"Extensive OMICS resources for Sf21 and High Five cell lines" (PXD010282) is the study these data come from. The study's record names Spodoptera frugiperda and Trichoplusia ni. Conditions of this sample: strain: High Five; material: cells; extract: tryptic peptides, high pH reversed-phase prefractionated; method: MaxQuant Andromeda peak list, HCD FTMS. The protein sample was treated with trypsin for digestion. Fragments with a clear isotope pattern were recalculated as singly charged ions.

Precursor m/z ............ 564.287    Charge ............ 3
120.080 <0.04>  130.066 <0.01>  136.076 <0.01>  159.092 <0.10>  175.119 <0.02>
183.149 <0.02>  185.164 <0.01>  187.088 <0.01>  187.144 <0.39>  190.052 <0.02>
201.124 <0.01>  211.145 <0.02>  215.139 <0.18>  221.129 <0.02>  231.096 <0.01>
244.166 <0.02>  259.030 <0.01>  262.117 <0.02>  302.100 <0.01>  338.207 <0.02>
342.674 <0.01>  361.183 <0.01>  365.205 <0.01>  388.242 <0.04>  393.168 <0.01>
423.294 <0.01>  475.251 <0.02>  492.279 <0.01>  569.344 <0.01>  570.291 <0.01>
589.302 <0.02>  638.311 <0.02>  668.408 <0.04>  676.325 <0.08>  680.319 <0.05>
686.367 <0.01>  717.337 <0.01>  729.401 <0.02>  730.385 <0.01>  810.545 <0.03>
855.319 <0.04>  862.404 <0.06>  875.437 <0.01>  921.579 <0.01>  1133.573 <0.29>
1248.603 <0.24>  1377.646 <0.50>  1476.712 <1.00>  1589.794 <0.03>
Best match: TLVEN[Deamidated]GEMILSDGRR (confidence 0.95)
Matched intensity: 77% | Bond coverage: 7 of 14 | Measured neutral mass: 1689.839 Da | Residues whose order the peaks leave open: G6-D12, G13-R14
Explained peaks: y_1 175.119, a_2 187.144, internal LS 201.124, b_2 215.139, internal EN[Deamidated]G 302.100, y_3 388.242, y_12-18(2+) 680.319, y_10 1133.573, y_11 1248.603, y_12 1377.646, y_13 1476.712, y_14 1589.794